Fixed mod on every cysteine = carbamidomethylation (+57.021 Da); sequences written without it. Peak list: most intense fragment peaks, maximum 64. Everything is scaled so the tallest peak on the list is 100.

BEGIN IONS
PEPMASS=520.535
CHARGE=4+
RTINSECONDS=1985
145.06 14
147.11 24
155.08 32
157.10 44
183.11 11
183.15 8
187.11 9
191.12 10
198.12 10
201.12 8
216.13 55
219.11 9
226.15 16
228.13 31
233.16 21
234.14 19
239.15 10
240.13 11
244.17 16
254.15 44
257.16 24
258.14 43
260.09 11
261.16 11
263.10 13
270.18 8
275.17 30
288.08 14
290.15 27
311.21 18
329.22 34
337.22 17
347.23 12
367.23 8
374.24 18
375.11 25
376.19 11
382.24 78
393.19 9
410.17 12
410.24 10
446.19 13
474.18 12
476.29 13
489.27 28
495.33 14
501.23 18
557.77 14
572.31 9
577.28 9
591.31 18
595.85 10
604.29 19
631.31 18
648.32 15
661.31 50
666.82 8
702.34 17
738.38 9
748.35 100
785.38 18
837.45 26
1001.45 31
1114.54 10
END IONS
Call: SKIFDFVKPGVISGDDVQK
Chance of being right: 99%
PTMs: none | Molecular formula: C95H151N23O29 | Bonds covered: 13 of 18 | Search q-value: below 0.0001 | Source protein: Fructose-bisphosphate aldolase (fbaA, B6EMW3) | Residues: 2-20 | Precursor neutral mass: 2078.111 Da
Interpreted peaks:
mz,ion
748.35,y7+
382.24,int. VKPG
216.13,b2+
661.31,y6+
254.15,int. PGV
258.14,y2-NH3+
329.22,b3+
275.17,y2+
489.27,y4+
837.45,b7+
375.11,int. SGDD
257.16,y2-H2O+
147.11,y1+
604.29,y5+
374.24,y3+
591.31,b5+
311.21,b3-H2O+
288.08,int. GDD
476.29,b4+
410.17,int. FDF
260.09,int. SGD
376.19,int. IFD
198.12,b2-H2O+
738.38,b6+
367.23,int. PGVI
270.18,int. GVI
Likely also present: GVAAFLSEHADDLSK, charge 3, m/z 520.60; its peaks: b2+ 157.10, b3+ 228.13, y2+ 234.14, y3+ 347.23, y5+ 577.28, y6+ 648.32, y7+ 785.38, y9+ 1001.45, y10+ 1114.54

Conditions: The sample was obtained from Aliivibrio salmonicida LFI1238. Sample details: strain: LFI1238; medium: minimal medium with 1% beta-chitin as sole carbon source; time: mid-exponential phase. Proteins were proteolysed with trypsin. Acquisition details: instrument Q Exactive, fragmentation HCD.